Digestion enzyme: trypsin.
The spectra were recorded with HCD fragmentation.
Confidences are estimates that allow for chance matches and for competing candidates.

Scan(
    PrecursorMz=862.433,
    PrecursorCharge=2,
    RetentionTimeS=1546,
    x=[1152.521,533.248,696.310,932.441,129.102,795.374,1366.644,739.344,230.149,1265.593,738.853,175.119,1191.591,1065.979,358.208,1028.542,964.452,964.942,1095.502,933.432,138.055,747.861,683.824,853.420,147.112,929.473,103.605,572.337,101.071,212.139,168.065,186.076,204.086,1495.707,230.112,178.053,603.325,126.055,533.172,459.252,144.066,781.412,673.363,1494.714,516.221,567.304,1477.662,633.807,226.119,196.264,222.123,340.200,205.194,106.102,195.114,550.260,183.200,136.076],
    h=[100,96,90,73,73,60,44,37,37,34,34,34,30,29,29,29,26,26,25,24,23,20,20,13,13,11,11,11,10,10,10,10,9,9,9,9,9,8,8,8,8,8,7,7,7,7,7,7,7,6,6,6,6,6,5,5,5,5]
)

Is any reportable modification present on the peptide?
Yes, this peptide carries carbamidomethylation on C13.

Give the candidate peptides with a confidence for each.
1. TKQTLGYHVYPTC[Carbamidomethyl]R	99%

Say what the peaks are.
ion	m/z
imm. Q	101.071
imm. Y	136.076
y1	175.119
b2-H2O	212.139
internal QT	230.112
b2	230.149
b3-H2O	340.200
b3	358.208
b4	459.252
y4-NH3	516.221
y4	533.248
b5	572.337
y11 2+	683.824
y5	696.310
y12-H2O 2+	738.853
y12-NH3 2+	739.344
y12 2+	747.861
y6	795.374
prec-H2O 2+	853.420
b8	929.473
y7	932.441
b9	1028.542
y8	1095.502
y9	1152.521
y10	1265.593
y11	1366.644
y12-NH3	1477.662
y12	1494.714
y12 isotope	1495.707